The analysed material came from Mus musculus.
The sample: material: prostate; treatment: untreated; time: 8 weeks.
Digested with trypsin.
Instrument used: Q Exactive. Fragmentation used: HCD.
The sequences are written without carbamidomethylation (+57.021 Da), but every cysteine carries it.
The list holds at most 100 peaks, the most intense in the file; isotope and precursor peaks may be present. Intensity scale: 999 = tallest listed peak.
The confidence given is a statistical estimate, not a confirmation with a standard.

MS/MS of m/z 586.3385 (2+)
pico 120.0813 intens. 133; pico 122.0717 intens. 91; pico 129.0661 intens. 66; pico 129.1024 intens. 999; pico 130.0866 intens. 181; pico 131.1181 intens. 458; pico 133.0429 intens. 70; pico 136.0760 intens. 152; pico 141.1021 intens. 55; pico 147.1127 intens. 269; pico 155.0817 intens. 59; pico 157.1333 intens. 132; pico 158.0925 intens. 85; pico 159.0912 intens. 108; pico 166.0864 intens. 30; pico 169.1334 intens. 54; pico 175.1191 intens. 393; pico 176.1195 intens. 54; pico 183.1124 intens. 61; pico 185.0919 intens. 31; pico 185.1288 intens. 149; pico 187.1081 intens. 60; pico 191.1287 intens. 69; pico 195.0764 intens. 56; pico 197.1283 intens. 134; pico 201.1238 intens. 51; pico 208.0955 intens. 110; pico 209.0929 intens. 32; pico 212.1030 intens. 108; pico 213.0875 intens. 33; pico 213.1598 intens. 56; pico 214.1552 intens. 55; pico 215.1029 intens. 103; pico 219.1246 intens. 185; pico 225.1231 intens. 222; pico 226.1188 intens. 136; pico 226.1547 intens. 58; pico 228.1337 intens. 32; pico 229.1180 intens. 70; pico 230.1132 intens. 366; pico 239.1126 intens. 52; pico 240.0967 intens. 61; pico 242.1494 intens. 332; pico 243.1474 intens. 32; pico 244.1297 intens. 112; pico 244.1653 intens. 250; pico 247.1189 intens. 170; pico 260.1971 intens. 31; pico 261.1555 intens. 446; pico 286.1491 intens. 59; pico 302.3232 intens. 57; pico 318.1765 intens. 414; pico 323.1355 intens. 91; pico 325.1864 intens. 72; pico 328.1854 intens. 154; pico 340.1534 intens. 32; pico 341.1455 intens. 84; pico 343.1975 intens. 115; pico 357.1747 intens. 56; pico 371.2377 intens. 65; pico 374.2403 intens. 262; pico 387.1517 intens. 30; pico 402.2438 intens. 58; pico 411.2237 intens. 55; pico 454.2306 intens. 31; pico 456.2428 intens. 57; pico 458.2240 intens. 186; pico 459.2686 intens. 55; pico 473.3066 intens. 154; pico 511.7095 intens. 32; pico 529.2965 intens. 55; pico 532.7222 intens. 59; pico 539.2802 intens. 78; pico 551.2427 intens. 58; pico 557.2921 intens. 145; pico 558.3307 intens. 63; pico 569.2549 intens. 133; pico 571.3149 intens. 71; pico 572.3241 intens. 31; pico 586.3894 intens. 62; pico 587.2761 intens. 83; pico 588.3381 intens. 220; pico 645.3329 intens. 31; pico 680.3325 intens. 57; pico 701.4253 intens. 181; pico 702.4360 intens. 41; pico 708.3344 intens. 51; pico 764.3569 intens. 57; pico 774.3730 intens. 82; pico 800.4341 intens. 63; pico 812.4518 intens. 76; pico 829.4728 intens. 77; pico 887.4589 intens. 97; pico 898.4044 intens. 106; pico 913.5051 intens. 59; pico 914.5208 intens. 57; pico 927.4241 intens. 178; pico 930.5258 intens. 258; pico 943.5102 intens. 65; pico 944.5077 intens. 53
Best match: IQTQIDVINK (secure, 99%)
PTMs: none
Chemical formula: C51H90N14O17
Intensity explained: 40%
Backbone bonds with an ion: 8 of 9
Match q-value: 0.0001
Protein match: Calcium-transporting ATPase (Atp2b4, E9Q828)
Stretches of unproven order: I1-Q2
What each peak is: 129.1024 = y1-H2O; 130.0866 = y1-NH3; 147.1127 = y1; 214.1552 = a2; 225.1231 = b2-NH3; 242.1494 = b2; 243.1474 = y2-H2O; 244.1297 = y2-NH3; 261.1555 = y2; 325.1864 = b3-H2O; 328.1854 = int IDV; 343.1975 = b3; 357.1747 = int QID; 374.2403 = y3; 454.2306 = b4-NH3; 456.2428 = int QIDV; 458.2240 = int TQID; 473.3066 = y4; 571.3149 = y5-NH3; 588.3381 = y5; 701.4253 = y6; 812.4518 = y7-NH3; 829.4728 = y7; 913.5051 = y8-NH3; 930.5258 = y8